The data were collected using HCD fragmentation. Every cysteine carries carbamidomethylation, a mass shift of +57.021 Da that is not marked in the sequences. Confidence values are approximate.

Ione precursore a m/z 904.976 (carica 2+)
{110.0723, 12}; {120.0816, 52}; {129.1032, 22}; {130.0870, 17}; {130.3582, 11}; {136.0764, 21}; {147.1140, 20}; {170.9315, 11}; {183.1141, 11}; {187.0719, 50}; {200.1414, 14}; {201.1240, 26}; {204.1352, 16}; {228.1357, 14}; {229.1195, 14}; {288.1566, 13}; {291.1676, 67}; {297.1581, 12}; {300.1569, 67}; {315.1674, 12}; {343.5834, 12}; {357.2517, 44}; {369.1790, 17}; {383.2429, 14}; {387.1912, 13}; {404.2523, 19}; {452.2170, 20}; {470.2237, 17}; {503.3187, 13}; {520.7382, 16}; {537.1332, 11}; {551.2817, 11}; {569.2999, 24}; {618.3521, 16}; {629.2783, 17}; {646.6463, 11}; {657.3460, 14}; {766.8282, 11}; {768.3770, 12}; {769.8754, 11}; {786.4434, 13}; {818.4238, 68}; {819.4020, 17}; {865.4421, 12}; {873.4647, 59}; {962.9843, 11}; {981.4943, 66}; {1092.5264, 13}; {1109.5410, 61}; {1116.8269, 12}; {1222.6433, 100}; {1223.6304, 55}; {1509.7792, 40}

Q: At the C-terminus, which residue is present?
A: K (lysine).

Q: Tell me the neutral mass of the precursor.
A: The expression (m/z − 1.00728) × 2 evaluates to 1807.937 Da.

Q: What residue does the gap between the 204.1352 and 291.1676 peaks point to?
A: Subtraction gives 87.0324, which matches the residue mass of serine (S) (87.0320).

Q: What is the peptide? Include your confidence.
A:
* DALSTVLQYAEDVLSGK [99%]

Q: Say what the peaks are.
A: y1 (147.1140) | y2 (204.1352) | y3 (291.1676) | y4 (404.2523) | y5 (503.3187) | y6 (618.3521) | y8 (818.4238) | y9 (981.4943) | y10 (1109.5410) | y11 (1222.6433) | y14 (1509.7792) | b2 (187.0719) | b3 (300.1569) | b4 (387.1912) | y1-H2O (129.1032) | y1-NH3 (130.0870) | y10-NH3 (1092.5264) | b4-H2O (369.1790) | b5-H2O (470.2237) | b6-H2O (569.2999) | LS-H2O internal (183.1141) | LS internal (201.1240) | STV internal (288.1566) | imm. Y (136.0764)